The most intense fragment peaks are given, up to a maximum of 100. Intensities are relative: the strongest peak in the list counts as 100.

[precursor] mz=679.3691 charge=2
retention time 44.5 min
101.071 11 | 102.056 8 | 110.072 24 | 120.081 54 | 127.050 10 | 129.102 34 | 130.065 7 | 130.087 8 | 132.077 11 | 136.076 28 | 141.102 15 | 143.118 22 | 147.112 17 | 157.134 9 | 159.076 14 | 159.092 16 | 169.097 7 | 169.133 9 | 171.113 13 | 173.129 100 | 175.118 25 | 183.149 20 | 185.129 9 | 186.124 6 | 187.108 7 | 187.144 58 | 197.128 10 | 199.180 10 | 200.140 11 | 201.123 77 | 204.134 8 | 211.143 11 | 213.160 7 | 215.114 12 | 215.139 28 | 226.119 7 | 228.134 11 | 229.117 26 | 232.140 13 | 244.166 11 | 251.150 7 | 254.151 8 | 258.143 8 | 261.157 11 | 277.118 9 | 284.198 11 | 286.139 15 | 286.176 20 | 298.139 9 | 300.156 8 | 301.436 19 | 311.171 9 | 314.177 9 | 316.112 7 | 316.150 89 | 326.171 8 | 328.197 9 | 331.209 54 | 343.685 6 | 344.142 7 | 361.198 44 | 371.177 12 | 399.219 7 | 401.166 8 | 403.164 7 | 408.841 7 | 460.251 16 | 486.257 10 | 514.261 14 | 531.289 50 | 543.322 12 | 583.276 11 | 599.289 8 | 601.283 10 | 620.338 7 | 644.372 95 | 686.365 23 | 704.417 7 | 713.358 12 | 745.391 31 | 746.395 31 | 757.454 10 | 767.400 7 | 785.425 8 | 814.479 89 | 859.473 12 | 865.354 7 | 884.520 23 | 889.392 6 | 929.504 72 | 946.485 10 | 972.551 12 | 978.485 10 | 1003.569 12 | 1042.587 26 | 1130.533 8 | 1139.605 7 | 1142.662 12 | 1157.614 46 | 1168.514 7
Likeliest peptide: SLDLDGIIAE[Carbamidomethyl]VR [30%]
Ion assignments: y1 = 175.118, y3 = 460.251, y4 = 531.289, y5 = 644.372, y6 = 757.454, y7 = 814.479, y8 = 929.504, y9 = 1042.587, y10 = 1157.614, b2 = 201.123, b3 = 316.150, b6 = 601.283, y4-NH3 = 514.261, y10-H2O = 1139.605, b3-H2O = 298.139, b6-H2O = 583.276, a2 = 173.129, int GII = 284.198, int LDG = 286.139, int DLD = 344.142, int DLDG = 401.166

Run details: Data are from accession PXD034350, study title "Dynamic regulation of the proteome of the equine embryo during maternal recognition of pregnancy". Material from Equus caballus was analysed. Sample conditions: material: embryo (conceptus). Digestion was done with trypsin. Mass spectrometer Q Exactive HF, fragmentation HCD.